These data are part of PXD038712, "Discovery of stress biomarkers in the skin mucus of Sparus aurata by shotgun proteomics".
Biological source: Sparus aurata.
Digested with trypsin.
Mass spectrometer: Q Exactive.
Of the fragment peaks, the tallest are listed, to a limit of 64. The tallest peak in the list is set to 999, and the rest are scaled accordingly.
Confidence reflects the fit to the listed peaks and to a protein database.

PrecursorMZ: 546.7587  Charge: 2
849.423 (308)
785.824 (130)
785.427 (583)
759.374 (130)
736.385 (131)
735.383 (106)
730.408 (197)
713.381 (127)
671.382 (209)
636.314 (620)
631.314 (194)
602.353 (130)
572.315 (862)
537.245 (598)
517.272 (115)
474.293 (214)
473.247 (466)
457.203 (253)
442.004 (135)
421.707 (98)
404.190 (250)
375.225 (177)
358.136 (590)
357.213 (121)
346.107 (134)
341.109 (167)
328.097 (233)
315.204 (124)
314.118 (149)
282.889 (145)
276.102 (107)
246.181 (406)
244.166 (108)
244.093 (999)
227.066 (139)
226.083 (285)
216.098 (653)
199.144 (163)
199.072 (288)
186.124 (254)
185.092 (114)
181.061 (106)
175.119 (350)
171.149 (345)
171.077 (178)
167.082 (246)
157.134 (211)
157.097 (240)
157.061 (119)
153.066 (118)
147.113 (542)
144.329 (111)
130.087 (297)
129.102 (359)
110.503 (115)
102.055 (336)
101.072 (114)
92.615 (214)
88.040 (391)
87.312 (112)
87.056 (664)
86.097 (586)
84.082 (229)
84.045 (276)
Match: NENVVSQM[Oxidation]R
Confidence: near certain
Lower-ranked matches: none found
Modifications: oxidation on M8
Formula: C42H73N15O17S
Calculated monoisotopic mass: 1091.5030 Da
Precursor error: -0.1 ppm
Matched intensity: 49%
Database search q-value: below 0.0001
From protein: Tripartite motif containing 25 (trim25, A0A671TFY1)
Organism: Sparus aurata
Precursor neutral mass: 1091.503 Da
Fragment matches: 84.045 [immonium E-H2O], 87.056 [a1+], 101.072 [immonium Q], 102.055 [immonium E], 175.119 [y1+], 216.098 [a2+], 226.083 [b2-H2O+], 227.066 [b2-NH3+], 244.093 [b2+], 341.109 [b3-NH3+], 358.136 [b3+], 457.203 [b4+], 473.247 [y4-CH4SO+], 537.245 [y4+], 572.315 [y5-CH4SO+], 636.314 [y5+], 671.382 [y6-CH4SO+], 735.383 [y6+], 785.427 [y7-CH4SO+], 849.423 [y7+]